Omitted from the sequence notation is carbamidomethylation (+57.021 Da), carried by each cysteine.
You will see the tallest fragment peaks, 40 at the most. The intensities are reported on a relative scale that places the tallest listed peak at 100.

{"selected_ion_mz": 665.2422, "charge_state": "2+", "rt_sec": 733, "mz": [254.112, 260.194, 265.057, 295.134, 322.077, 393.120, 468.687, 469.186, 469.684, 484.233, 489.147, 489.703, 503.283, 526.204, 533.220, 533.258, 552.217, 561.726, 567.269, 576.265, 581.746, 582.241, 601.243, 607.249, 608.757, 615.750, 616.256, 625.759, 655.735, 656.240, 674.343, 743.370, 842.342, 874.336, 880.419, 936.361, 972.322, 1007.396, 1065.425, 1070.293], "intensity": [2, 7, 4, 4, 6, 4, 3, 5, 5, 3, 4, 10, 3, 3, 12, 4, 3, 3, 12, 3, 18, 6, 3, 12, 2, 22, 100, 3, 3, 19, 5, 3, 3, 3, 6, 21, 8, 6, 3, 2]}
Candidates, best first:
  S[Phospho]PSHS[Phospho]GNAGDLK (prob. 0.99)
Elemental formula: C47H78N16O25P2 | Precursor mass error: -7.6 ppm | Source protein: Protein bicaudal C homolog 1 (BICC1, Q9H694) | Residues: 633-644 | Species: Homo sapiens | Order not shown by the fragments: G6-N7, A8-D10, L11-K12
Fragment annotation: b3-H3PO4+ 254.11; y2+ 260.19; b2+ 265.06; y10-H3PO4++ 484.23; b4+ 489.15; y9++ 489.70; y5+ 503.28; y10++ 533.22; y11++ 581.75; prec-H3PO4++ 616.26; prec-H2O++ 656.24; y7+ 674.34; y8-H3PO4+ 743.37; y9-H3PO4+ 880.42; b10-H3PO4+ 972.32; y10+ 1065.43; b10+ 1070.29

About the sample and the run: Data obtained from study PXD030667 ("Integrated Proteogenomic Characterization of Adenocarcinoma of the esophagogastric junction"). Origin (species): Homo sapiens. Proteolysis was carried out with trypsin. The instrument was autoflex.